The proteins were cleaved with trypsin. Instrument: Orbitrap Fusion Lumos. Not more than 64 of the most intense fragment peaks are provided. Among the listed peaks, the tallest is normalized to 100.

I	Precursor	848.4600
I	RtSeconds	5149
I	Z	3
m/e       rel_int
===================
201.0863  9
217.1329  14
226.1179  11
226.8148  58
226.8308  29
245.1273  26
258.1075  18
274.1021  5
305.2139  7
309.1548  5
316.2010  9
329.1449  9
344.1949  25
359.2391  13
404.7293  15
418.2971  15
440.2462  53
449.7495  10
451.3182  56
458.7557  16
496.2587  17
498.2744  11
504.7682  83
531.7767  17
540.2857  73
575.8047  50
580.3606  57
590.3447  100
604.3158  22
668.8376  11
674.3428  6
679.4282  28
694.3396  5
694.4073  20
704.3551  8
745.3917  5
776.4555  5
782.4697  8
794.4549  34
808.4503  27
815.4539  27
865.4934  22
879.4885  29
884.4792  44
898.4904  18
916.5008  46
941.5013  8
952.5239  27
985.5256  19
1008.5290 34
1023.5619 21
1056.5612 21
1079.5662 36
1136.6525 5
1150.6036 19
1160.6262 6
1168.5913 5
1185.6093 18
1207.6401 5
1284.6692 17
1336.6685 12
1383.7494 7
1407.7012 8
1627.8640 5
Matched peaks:
451.3182  y1 +K(+304.21)
580.3606  y2 +E
679.4282  y3 +V
794.4549  y4 +D
865.4934  y5 +A
952.5239  y6 +S
1023.5619  y7 +A
1136.6525  y8 +L
418.2971  b1 +(+304.21)-L
694.4073  b3 +FE
808.4503  b4 +N
879.4885  b5 +A
1008.5290  b6 +E
1079.5662  b7 +A
1150.6036  b8 +A
1336.6685  b10 +GE
1407.7012  b11 +A
258.1075  int AGE
274.1021  int SAD
329.1449  int EAAG
305.2139  cleaved tag
Peptide: (+304.21)-LFENAEAAGEALASADVEK(+304.21) - probable, 90%
Calculated mass: 2542.3412 Da
Error: +6.7 ppm
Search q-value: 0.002
Taxon: Bdellovibrio bacteriovorus
Measured neutral mass: 2542.358 Da